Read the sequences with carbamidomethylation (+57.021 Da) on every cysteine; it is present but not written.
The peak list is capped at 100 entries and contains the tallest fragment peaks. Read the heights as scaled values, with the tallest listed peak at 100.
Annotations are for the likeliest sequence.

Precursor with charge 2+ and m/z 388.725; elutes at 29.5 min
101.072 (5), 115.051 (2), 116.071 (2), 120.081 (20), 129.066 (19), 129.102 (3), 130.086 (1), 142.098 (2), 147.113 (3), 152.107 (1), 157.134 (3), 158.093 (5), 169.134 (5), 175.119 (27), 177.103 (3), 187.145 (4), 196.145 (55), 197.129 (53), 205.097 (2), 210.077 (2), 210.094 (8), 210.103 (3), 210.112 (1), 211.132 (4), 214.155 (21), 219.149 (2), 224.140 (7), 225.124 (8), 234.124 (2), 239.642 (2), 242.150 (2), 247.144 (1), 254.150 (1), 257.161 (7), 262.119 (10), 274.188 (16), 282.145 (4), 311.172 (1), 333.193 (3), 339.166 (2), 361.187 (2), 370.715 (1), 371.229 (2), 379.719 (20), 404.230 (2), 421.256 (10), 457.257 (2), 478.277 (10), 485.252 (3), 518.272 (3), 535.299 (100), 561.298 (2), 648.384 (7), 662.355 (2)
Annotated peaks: 175.119 y1 | 274.188 y2 | 421.256 y3 | 478.277 y4 | 239.642 y4^2 | 535.299 y5 | 648.384 y6 | 242.150 b2 | 158.093 y1-NH3 | 257.161 y2-NH3 | 404.230 y3-NH3 | 518.272 y5-NH3 | 224.140 b2-H2O | 225.124 b2-NH3 | 282.145 b3-NH3 | 339.166 b4-NH3 | 485.252 b5-H2O | 101.072 a1 | 214.155 a2 | 379.719 parent-H2O^2 | 115.051 internal GG | 177.103 internal GF-CO | 205.097 internal GF | 219.149 internal FV-CO | 247.144 internal FV | 262.119 internal GGF | 361.187 internal GGFV | 120.081 Imm-F
Top hit: QIGGFVR
Estimated confidence: high
Mods: none; Molecular formula: C35H57N11O9; Cleavages seen: 6 of 6; Precursor neutral mass: 775.435 Da; Order not shown by the fragments: none

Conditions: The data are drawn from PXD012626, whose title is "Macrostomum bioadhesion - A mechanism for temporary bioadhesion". The sample was sourced from Macrostomum lignano. Recorded for this sample: strain: DV1; material: tail tissue; extract: deglycosylated. Proteins were cut into peptides with trypsin. Which instrument and fragmentation? Q Exactive and HCD.